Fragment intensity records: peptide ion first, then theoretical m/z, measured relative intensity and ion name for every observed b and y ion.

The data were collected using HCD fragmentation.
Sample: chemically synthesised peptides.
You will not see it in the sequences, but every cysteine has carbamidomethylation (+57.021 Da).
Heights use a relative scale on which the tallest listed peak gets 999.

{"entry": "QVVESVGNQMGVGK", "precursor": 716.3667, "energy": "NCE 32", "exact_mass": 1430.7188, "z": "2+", "peaks": [[1303.667, 30, "y13"], [1204.599, 649, "y12"], [1105.531, 519, "y11"], [976.488, 649, "y10"], [889.456, 350, "y9"], [790.388, 999, "y8"], [733.366, 120, "y7"], [699.367, 50, "b7"], [619.323, 110, "y6"], [543.277, 20, "b5"], [491.265, 280, "y5"], [456.245, 50, "b4"], [445.232, 20, "y9 2+"], [360.224, 440, "y4"], [327.203, 200, "b3"], [303.203, 120, "y3"], [228.134, 639, "b2"], [204.134, 569, "y2"], [147.113, 120, "y1"]]}

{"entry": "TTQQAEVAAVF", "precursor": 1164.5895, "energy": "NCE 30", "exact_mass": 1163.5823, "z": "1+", "peaks": [[900.442, 749, "b9"], [829.405, 669, "b8"], [758.368, 999, "b7"], [659.299, 949, "b6"], [530.257, 849, "b5"], [459.220, 390, "b4"]]}

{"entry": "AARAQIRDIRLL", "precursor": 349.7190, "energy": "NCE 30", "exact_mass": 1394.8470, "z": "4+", "peaks": [[629.398, 30, "y5"], [549.343, 80, "y9 2+"], [514.371, 80, "y4"], [513.825, 20, "y8 2+"], [449.795, 40, "y7 2+"], [442.277, 999, "y11 3+"], [441.749, 10, "b8 2+"], [418.598, 130, "y10 3+"], [401.287, 40, "y3"], [393.253, 30, "y6 2+"], [384.563, 50, "b10 3+"], [299.183, 20, "b3"], [132.102, 20, "y1"]]}

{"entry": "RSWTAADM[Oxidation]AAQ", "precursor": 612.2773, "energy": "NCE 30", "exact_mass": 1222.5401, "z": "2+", "peaks": [[1077.478, 529, "b10"], [1006.441, 320, "b9"], [935.404, 340, "b8"], [788.369, 360, "b7"], [673.342, 200, "b6"], [602.305, 150, "b5"], [551.213, 20, "y5"], [531.267, 90, "b4"], [503.724, 170, "b9 2+"], [468.206, 649, "b8 2+"], [430.220, 60, "b3"], [394.688, 80, "b7 2+"], [337.174, 30, "b6 2+"], [289.151, 40, "y3"], [218.114, 340, "y2"], [147.076, 999, "y1"]]}

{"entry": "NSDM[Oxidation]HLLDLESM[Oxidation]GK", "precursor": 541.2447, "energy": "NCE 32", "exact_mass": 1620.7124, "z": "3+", "peaks": [[1158.582, 50, "y10"], [1021.523, 190, "y9"], [942.399, 180, "b8"], [908.439, 569, "y8"], [795.355, 839, "y7"], [754.342, 470, "y13 2+"], [710.826, 250, "y12 2+"], [680.328, 529, "y6"], [653.312, 190, "y11 2+"], [601.203, 160, "b5"], [579.795, 270, "y10 2+"], [567.244, 979, "y5"], [471.703, 50, "b8 2+"], [438.202, 999, "y4"], [351.170, 230, "y3"], [340.668, 40, "y6 2+"], [317.109, 40, "b3"], [204.134, 380, "y2"], [202.082, 210, "b2"], [147.113, 230, "y1"]]}

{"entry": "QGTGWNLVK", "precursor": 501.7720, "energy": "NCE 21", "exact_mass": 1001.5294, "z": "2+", "peaks": [[874.478, 200, "y8"], [856.431, 70, "b8"], [817.457, 250, "y7"], [757.363, 30, "b7"], [716.409, 500, "y6"], [659.388, 400, "y5"], [473.308, 879, "y4"], [409.232, 270, "y7 2+"], [359.265, 180, "y3"], [358.708, 40, "y6 2+"], [344.156, 10, "b4"], [287.135, 70, "b3"], [246.181, 470, "y2"], [186.087, 150, "b2"], [147.113, 999, "y1"]]}

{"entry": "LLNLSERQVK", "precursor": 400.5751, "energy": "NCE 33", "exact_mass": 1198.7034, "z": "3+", "peaks": [[973.543, 110, "y8"], [859.500, 290, "y7"], [746.416, 999, "y6"], [659.383, 160, "y5"], [543.817, 250, "y9 2+"], [530.341, 120, "y4"], [487.275, 490, "y8 2+"], [430.253, 260, "y7 2+"], [373.711, 160, "y6 2+"], [341.218, 40, "b3"], [265.674, 10, "y4 2+"], [246.181, 60, "y2"], [227.175, 100, "b2"], [147.113, 320, "y1"]]}

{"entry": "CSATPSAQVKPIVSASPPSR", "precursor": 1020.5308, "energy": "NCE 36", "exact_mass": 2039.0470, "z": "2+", "peaks": [[1620.907, 220, "y16"], [1523.854, 40, "y15"], [1436.822, 40, "y14"], [1365.785, 110, "y13"], [1237.726, 180, "y12"], [1138.658, 410, "y11"], [1010.563, 999, "y10"], [913.510, 20, "y9"], [810.957, 120, "y16 2+"], [800.426, 90, "y8"], [718.915, 20, "y14 2+"], [701.358, 180, "y7"], [683.396, 30, "y13 2+"], [614.326, 40, "y6"], [543.289, 90, "y5"], [456.257, 220, "y4"], [420.155, 100, "b4"], [319.107, 250, "b3"], [248.070, 140, "b2"], [175.119, 40, "y1"]]}

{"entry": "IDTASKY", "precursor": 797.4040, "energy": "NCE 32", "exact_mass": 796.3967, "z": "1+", "peaks": [[684.320, 210, "y6"], [616.330, 240, "b6"], [569.293, 470, "y5"], [488.235, 250, "b5"], [468.245, 130, "y4"], [401.203, 200, "b4"], [397.208, 699, "y3"], [330.166, 669, "b3"], [310.176, 999, "y2"], [229.118, 410, "b2"]]}

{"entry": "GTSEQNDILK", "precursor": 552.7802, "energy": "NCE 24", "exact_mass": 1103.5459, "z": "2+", "peaks": [[958.448, 80, "b9"], [946.484, 999, "y8"], [859.452, 350, "y7"], [845.364, 50, "b8"], [732.279, 20, "b7"], [730.409, 739, "y6"], [602.351, 340, "y5"], [524.269, 130, "y9 2+"], [503.210, 50, "b5"], [488.308, 90, "y4"], [473.746, 749, "y8 2+"], [430.230, 50, "y7 2+"], [375.151, 80, "b4"], [373.281, 70, "y3"], [365.708, 50, "y6 2+"], [260.197, 220, "y2"], [246.108, 10, "b3"], [159.076, 340, "b2"], [147.113, 300, "y1"]]}

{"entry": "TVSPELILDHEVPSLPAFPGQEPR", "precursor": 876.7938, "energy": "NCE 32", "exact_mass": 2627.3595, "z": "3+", "peaks": [[1775.871, 20, "y16"], [1660.844, 30, "y15"], [1630.869, 30, "b15"], [1523.785, 20, "y14"], [1517.785, 10, "b14"], [1430.753, 50, "b13"], [1394.743, 60, "y13"], [1333.700, 170, "b12"], [1295.674, 340, "y12"], [1234.631, 120, "b11"], [1214.629, 110, "y22 2+"], [1198.621, 40, "y11"], [1171.113, 60, "y21 2+"], [1111.589, 30, "y10"], [1105.589, 50, "b10"], [1001.523, 10, "y18 2+"], [998.505, 999, "y9"], [968.530, 10, "b9"], [901.453, 150, "y8"], [830.926, 10, "y15 2+"], [830.416, 240, "y7"], [740.419, 20, "b7"], [683.347, 859, "y6"], [627.335, 20, "b6"], [586.294, 100, "y5"], [556.298, 20, "y10 2+"], [553.298, 30, "b10 2+"], [529.273, 10, "y4"], [499.756, 160, "y9 2+"], [415.711, 90, "y7 2+"], [342.177, 130, "y6 2+"], [288.155, 90, "b3"], [272.172, 250, "y2"], [201.123, 290, "b2"], [175.119, 30, "y1"]]}

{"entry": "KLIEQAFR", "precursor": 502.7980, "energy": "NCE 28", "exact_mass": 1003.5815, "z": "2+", "peaks": [[876.494, 659, "y7"], [830.477, 30, "b7"], [763.410, 999, "y6"], [683.409, 20, "b6"], [650.326, 400, "y5"], [521.283, 200, "y4"], [484.313, 30, "b4"], [438.751, 20, "y7 2+"], [393.224, 60, "y3"], [355.270, 80, "b3"], [322.187, 20, "y2"], [242.186, 130, "b2"], [175.119, 50, "y1"]]}

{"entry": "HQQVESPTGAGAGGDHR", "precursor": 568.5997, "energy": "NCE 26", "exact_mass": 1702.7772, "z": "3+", "peaks": [[1163.544, 20, "b12"], [1092.507, 80, "b11"], [1082.497, 20, "y12"], [1035.485, 120, "b10"], [995.465, 80, "y11"], [964.448, 260, "b9"], [907.427, 160, "b8"], [898.413, 160, "y10"], [797.365, 440, "y9"], [783.866, 50, "y16 2+"], [765.340, 20, "b16 2+"], [740.343, 220, "y8"], [719.837, 100, "y15 2+"], [709.326, 729, "b6"], [669.306, 999, "y7"], [655.808, 40, "y14 2+"], [622.294, 410, "b5"], [612.285, 340, "y6"], [610.786, 20, "b13 2+"], [606.274, 40, "y13 2+"], [582.276, 60, "b12 2+"], [546.757, 260, "b11 2+"], [541.752, 160, "y12 2+"], [541.248, 819, "y5"], [518.246, 200, "b10 2+"], [498.236, 529, "y11 2+"], [493.252, 180, "b4"], [484.226, 150, "y4"], [482.728, 140, "b9 2+"], [454.217, 130, "b8 2+"], [449.710, 10, "y10 2+"], [427.205, 30, "y3"], [403.693, 30, "b7 2+"], [399.186, 310, "y9 2+"], [394.183, 70, "b3"], [370.675, 150, "y8 2+"], [355.167, 80, "b6 2+"], [335.157, 380, "y7 2+"], [312.178, 470, "y2"], [311.651, 20, "b5 2+"], [306.646, 150, "y6 2+"], [271.128, 130, "y5 2+"], [266.125, 130, "b2"], [242.617, 30, "y4 2+"], [175.119, 70, "y1"], [156.593, 30, "y2 2+"]]}